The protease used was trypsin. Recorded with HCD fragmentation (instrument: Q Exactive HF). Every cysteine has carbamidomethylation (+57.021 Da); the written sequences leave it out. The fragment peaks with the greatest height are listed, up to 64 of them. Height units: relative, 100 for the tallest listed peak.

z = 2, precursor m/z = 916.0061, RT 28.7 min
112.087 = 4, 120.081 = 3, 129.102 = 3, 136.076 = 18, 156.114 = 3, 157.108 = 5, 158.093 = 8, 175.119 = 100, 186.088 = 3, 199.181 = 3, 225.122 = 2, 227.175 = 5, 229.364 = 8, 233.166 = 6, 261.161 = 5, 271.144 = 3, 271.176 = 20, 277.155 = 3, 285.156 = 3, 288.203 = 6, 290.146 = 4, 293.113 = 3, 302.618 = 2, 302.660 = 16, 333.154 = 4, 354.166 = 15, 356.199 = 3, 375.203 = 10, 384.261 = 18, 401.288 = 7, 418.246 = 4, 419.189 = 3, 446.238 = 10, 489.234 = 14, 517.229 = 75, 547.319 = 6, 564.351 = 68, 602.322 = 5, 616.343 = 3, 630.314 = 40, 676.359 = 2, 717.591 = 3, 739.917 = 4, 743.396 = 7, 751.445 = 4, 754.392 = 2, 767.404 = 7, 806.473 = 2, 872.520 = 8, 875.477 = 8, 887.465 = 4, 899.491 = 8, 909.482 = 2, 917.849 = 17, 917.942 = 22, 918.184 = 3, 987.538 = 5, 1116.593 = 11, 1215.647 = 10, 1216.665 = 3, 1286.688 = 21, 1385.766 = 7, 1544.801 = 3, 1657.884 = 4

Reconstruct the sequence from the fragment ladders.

For precursor m/z 916.0061 and charge 2+: neutral mass 1829.998 Da.

From the C-terminus, the y series, with water plus one proton (19.018) as its origin:
y1 175.119: +156.101 = R
y2 290.146: +115.027 = D
y3 419.189: +129.043 = E
y 872.520: +453.331 = a gap that this step does not resolve
y 987.538: +115.018 = D
y 1116.593: +129.055 = E
y 1215.647: +99.054 = V
y 1286.688: +71.041 = A
y 1385.766: +99.078 = V
The last y ion falls 445.24 short of MH+, which corresponds to a gap that this step does not resolve

b ions, from the N-terminus, starting at a proton (1.007):
b2 261.161: +260.154 = a gap consistent with F + L/I
b3 375.203: +114.042 = N
b4 446.238: +71.035 = A
b6 616.343: +170.105 = a gap consistent with A + V, or G + L/I

These singly charged ions give only part of the sequence: <260.154>NAVAVED<453.331>EDR.

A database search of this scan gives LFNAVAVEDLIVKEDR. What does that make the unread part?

260.154: LF, 260.152 by calculation
453.331: LIVK, 453.332 by calculation
Total: 1829.989 Da calculated, 1829.998 Da from the precursor.

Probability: 99%
Ions assigned: 112.087 (immonium R-NH3) | 120.081 (immonium F) | 157.108 (y_1-H2O) | 158.093 (y_1-NH3) | 175.119 (y_1) | 233.166 (a_2) | 261.161 (b_2) | 285.156 (NAV internal) | 290.146 (y_2) | 333.154 (FNA internal) | 375.203 (b_3) | 418.246 (a_4) | 419.189 (y_3) | 446.238 (b_4) | 616.343 (b_6) | 872.520 (y_7) | 987.538 (y_8) | 1116.593 (y_9) | 1215.647 (y_10) | 1286.688 (y_11) | 1385.766 (y_12)